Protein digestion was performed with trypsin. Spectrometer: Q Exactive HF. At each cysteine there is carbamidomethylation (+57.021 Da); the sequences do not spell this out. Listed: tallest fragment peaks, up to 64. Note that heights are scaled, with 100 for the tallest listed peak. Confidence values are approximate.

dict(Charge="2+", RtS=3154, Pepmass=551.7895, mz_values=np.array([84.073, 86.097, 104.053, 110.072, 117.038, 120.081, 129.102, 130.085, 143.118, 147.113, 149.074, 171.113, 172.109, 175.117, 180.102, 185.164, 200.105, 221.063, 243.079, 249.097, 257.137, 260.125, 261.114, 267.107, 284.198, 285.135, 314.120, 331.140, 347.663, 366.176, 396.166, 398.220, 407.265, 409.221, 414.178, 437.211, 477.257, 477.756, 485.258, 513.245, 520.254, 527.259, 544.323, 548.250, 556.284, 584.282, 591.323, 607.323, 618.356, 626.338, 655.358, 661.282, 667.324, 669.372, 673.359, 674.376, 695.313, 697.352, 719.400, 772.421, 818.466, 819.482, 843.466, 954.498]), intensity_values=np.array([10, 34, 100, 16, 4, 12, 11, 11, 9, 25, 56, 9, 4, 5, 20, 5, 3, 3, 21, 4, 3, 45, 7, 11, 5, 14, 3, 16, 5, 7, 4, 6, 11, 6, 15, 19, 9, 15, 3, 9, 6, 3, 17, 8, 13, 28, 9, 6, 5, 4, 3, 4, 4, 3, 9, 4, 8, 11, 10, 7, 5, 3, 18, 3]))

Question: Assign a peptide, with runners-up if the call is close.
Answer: MQAVEHFIK, probability 99%

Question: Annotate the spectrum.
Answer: {"86.10": "immonium L/I", "104.05": "immonium M", "110.07": "immonium H", "120.08": "immonium F", "129.10": "y1-H2O", "130.09": "y1-NH3", "143.12": "int(AV-CO)", "147.11": "y1", "171.11": "int(AV)", "243.08": "b2-NH3", "249.10": "int(EH-H2O)", "257.14": "int(HF-CO)", "267.11": "int(EH)", "285.14": "int(HF)", "314.12": "b3-NH3", "331.14": "b3", "366.18": "int(VEH)", "396.17": "int(EHF-H2O)", "407.27": "y3", "414.18": "int(EHF)", "437.21": "int(AVEH)", "477.26": "y8-H2O++", "477.76": "y8-NH3++", "513.25": "int(VEHF)", "527.26": "int(EHFI)", "544.32": "y4", "655.36": "y5-H2O", "673.36": "y5", "772.42": "y6", "843.47": "y7", "954.50": "y8-NH3"}

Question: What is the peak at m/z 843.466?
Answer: What appears at m/z 843.466 is y7, namely the last 7 residues (AVEHFIK), charge 1+.

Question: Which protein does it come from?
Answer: Aminopeptidase (pepN, A0A0H2ZN13, Streptococcus pneumoniae), residues 1 to 9.